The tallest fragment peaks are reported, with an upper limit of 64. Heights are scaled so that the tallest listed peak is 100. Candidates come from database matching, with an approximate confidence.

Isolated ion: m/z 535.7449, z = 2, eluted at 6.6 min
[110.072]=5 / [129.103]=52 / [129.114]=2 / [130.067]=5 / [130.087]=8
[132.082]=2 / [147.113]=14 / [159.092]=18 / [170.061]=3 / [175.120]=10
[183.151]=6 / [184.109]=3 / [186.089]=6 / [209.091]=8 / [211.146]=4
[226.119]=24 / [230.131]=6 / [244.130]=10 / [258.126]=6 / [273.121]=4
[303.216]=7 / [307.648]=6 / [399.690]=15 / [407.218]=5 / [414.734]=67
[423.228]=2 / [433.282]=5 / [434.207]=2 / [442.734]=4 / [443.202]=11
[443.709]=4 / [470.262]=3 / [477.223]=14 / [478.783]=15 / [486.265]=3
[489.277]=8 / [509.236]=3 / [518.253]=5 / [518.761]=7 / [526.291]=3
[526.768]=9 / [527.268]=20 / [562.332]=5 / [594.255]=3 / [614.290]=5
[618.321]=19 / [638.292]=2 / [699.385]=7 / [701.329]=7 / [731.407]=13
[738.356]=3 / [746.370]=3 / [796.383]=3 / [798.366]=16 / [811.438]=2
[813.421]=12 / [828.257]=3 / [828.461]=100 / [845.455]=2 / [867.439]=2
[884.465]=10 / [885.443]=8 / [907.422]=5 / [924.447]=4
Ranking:
* ANSPSHGGMGR 0.90
Molecular formula: C41H67N17O15S
Monoisotopic mass: 1069.4723 Da
Error: +2.7 ppm
Matched intensity: 16%
Protein: Predicted Fe-Mo cluster-binding protein, NifX family (SAMN02745219_02244, A0A1M6I8A3)
Protein positions: 112-122
Residues whose order the peaks leave open: A1-N2, G7-G10
Matched peaks: 175.12 y1 +R | 477.22 y5 | 614.29 y6 +H | 307.65 y6²⁺ | 701.33 y7 +S | 798.37 y8 +P | 399.69 y8²⁺ | 443.20 y9²⁺ +S | 186.09 b2 +AN | 273.12 b3 +S | 594.26 b6 +PSH | 434.21 y9-H2O²⁺ | 110.07 imm. H | 129.11 imm. R
Probable second peptide in the scan: WANHETGKK, 2+, precursor 535.77. Ions: 147.11 y1 | 258.13 b2 | 433.28 y4 | 699.39 y6 | 813.42 y7 | 884.47 y8

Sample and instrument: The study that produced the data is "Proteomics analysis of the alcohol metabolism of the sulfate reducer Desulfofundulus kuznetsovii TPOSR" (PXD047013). This sample is of Desulfofundulus sp. TPOSR origin. Sample conditions: strain: TPOSR (DSM 110707); genome: GCF_011393055.1; material: cells; treatment: lactate (20 mM) as electron donor; time: mid-exponential phase. The digest was prepared with trypsin. The spectra come from Orbitrap Exploris 480, and fragmentation was by HCD.